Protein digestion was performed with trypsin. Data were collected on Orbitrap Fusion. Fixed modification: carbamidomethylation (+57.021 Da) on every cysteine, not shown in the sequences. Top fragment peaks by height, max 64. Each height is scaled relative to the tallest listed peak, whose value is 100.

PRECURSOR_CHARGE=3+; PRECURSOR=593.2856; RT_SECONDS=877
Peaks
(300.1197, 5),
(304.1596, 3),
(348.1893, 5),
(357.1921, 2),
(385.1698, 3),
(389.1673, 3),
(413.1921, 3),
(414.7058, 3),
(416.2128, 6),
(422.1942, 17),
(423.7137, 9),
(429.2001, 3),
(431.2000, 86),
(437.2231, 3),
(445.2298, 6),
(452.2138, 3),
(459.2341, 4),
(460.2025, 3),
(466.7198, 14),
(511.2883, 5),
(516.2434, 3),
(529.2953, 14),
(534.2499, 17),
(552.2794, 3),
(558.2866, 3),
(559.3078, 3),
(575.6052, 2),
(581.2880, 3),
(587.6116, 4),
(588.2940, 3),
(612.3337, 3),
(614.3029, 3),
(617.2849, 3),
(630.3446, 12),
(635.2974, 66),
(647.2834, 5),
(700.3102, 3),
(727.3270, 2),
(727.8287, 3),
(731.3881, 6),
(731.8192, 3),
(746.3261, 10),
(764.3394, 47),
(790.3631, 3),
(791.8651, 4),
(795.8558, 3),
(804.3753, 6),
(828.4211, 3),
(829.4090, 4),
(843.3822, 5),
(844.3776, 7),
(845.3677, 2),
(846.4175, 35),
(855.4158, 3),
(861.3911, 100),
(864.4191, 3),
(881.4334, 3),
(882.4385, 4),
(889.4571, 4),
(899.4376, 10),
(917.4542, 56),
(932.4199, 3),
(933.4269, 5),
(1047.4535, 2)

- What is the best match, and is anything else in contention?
  AKTDITTDAPETTEER - very high, 99%

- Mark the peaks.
  * 861.3911 = y7
* 431.2000 = y7++
* 635.2974 = y5
* 917.4542 = b9
* 764.3394 = y6
* 846.4175 = b8
* 534.2499 = y4
* 422.1942 = y7-H2O++
* 466.7198 = y8++
* 529.2953 = b5
* 630.3446 = b6
* 746.3261 = y6-H2O
* 899.4376 = b9-H2O
* 423.7137 = b8++
* 416.2128 = b4
* 731.3881 = b7
* 511.2883 = b5-H2O
* 843.3822 = y7-H2O
* 587.6116 = p-NH3+++
* 459.2341 = b9++
* 889.4571 = a9
* 304.1596 = y2
* 617.2849 = y5-H2O
* 516.2434 = y4-H2O
* 385.1698 = internal TDAP
* 389.1673 = internal TTDA
* 414.7058 = b8-H2O++
* 612.3337 = b6-H2O
* 932.4199 = y8
* 357.1921 = b7-H2O++
* 1047.4535 = y9

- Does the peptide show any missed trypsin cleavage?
  Cleavage was missed after K2, for a total of 1.

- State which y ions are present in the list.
  y2, y4, y5, y6, y7, y8 and y9.